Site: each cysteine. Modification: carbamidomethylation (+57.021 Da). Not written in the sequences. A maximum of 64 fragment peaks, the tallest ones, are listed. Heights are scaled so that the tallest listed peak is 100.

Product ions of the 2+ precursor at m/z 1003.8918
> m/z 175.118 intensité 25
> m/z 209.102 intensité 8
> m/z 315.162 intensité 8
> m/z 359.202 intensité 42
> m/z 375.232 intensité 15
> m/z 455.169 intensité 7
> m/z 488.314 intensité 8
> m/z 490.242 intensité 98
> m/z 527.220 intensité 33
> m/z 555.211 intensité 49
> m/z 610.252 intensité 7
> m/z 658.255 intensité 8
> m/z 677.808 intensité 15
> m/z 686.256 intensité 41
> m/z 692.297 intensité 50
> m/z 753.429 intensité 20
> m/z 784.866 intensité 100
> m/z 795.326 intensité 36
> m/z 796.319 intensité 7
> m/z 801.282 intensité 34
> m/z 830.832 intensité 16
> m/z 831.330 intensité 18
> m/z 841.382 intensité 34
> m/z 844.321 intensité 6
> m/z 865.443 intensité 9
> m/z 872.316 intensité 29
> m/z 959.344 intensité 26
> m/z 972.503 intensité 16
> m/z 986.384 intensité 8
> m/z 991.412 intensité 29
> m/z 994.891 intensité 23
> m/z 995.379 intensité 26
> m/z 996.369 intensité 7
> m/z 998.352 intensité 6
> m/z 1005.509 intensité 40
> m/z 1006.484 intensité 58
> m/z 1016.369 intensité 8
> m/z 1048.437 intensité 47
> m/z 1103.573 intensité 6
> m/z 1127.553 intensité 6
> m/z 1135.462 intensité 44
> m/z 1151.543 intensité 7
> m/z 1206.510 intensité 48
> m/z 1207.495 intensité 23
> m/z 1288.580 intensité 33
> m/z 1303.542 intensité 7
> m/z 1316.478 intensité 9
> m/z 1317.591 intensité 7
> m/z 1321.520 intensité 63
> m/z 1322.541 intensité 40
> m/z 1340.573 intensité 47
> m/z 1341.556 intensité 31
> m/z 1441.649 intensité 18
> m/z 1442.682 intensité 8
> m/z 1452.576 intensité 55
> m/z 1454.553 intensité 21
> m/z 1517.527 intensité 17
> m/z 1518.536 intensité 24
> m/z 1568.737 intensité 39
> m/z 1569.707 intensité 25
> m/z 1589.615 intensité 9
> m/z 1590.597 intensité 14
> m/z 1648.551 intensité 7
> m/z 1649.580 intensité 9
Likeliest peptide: GSSDAHMDASGPSDSDMPSR 0.99
PTMs: none
Chemical formula: C76H119N25O35S2
Calculated monoisotopic mass: 2005.7742 Da
Precursor mass error: -2.6 ppm
Intensity explained: 58%
Source protein: U2 snRNP-associated SURP motif-containing protein (U2SURP, O15042)
Position in protein: 25-44
Taxon: Homo sapiens
Observed mass: 2005.769 Da
Matched peaks: 175.118 [y1] | 209.102 [int. AH] | 359.202 [y3] | 455.169 [int. DAHM] | 490.242 [y4] | 527.220 [a6] | 555.211 [b6] | 658.255 [b14²⁺] | 686.256 [b7] | 692.297 [y6] | 795.326 [y15²⁺] | 801.282 [b8] | 830.832 [y16²⁺] | 831.330 [y16²⁺ M+1] | 844.321 [a9] | 872.316 [b9] | 959.344 [b10] | 991.412 [y9] | 994.891 [precursor-H2O²⁺] | 995.379 [precursor-NH3²⁺] | 998.352 [b11-H2O] | 1016.369 [b11] | 1048.437 [y10] | 1135.462 [y11] | 1206.510 [y12] | 1303.542 [y13-H2O] | 1321.520 [y13] | 1452.576 [y14] | 1517.527 [b16] | 1518.536 [b16 M+1] | 1589.615 [y15] | 1648.551 [b17]

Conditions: Organism(s): Homo sapiens. Peptides were fragmented with HCD.